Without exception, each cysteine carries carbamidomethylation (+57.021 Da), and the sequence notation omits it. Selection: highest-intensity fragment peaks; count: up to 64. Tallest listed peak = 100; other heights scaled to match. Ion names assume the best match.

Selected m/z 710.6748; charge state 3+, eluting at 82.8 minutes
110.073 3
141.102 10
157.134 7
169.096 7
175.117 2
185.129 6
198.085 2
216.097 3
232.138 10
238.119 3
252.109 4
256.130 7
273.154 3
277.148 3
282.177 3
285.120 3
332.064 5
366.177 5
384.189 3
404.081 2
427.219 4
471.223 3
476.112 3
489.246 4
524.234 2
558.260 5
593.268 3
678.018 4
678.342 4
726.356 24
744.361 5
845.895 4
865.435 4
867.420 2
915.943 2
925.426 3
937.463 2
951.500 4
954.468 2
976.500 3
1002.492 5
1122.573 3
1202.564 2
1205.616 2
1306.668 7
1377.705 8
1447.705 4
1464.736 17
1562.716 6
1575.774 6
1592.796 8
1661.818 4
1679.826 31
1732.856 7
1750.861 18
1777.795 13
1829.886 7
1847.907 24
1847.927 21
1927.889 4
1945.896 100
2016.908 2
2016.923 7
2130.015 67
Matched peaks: 175.117 [y1]; 232.138 [y2]; 489.246 [y4]; 1562.716 [y14]; 845.895 [y15++]; 1777.795 [y16]; 1945.896 [y18]; 2016.923 [y19]; 185.129 [b2]; 282.177 [b3]; 1306.668 [b13]; 471.223 [y4-H2O]; 558.260 [y5-H3PO4]; 726.356 [y7-H3PO4]; 1377.705 [y13-H3PO4]; 1464.736 [y14-H3PO4]; 1592.796 [y15-H3PO4]; 1679.826 [y16-H3PO4]; 1750.861 [y17-H3PO4]; 1847.907 [y18-H3PO4]; 1927.889 [y18-H2O]; 157.134 [a2]; 678.018 [precursor-H3PO4+++]; 2130.015 [precursor]; 141.102 [int. AP-CO]; 169.096 [int. AP]; 198.085 [int. SQ-H2O]; 216.097 [int. SQ]; 238.119 [int. PAS-H2O]; 256.130 [int. PAS]; 384.189 [int. PASQ]; 110.073 [imm. H]
Candidate: IAPASQSASSLHRPAS[Phospho]QEGR - low, 50%; or IAPASQSASS[Phospho]LHRPASQEGR - very low, 25%; or IAPASQSAS[Phospho]SLHRPASQEGR - very low, 20%

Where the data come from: Sample conditions: organism: Hordeum vulgare; strain: Golden Promise; material: embryo; extract: phosphopeptide enrichment (HAMMOC, titania). The digest was prepared with trypsin. Spectra were acquired on TripleTOF 5600.